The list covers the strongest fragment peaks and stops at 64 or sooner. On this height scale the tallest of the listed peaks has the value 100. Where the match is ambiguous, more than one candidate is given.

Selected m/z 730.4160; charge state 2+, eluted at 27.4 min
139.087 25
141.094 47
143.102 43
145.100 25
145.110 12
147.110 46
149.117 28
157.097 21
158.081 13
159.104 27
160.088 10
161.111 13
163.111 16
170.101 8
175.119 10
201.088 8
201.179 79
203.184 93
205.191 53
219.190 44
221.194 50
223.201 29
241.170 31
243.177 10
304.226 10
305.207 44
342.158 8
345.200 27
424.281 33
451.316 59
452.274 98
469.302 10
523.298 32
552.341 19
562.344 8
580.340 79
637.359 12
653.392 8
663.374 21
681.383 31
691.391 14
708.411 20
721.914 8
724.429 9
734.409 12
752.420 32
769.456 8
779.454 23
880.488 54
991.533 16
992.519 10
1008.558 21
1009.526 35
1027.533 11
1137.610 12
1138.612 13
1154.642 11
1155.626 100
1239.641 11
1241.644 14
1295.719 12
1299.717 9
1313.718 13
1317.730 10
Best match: [+304.2054]-FQTAQEK[+304.2054]
Match probability: 99%
From protein: Ribosomal protein L3 like (RPL3L, A0A4X1VYX5)
Stretches of unproven order: none
Assignments: 424.281 a1+ | 451.316 y1+ | 452.274 b1+ | 552.341 a2+ | 562.344 y2-H2O+ | 580.340 b2+ | 653.392 a3+ | 663.374 b3-H2O+ | 681.383 b3+ | 691.391 y3-NH3+ | 708.411 y3+ | 721.914 p-NH3++ | 724.429 a4+ | 734.409 b4-H2O+ | 752.420 b4+ | 779.454 y4+ | 880.488 b5+ | 1008.558 y6+ | 1009.526 b6+

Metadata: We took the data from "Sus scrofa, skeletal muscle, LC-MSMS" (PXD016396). Derived from Sus scrofa domesticus. Sample conditions: run type: fraction series; strain: Duroc x Landrace x Large White crossbred; material: longissimus dorsi skeletal muscle; multiplexed diets: control (1.31% lysine), lysine deficiency (0.83% lysine), lysine rescue, pooled reference; fraction: 10. Protease used: trypsin. The instrument in this experiment was Orbitrap Fusion; ions were fragmented by HCD.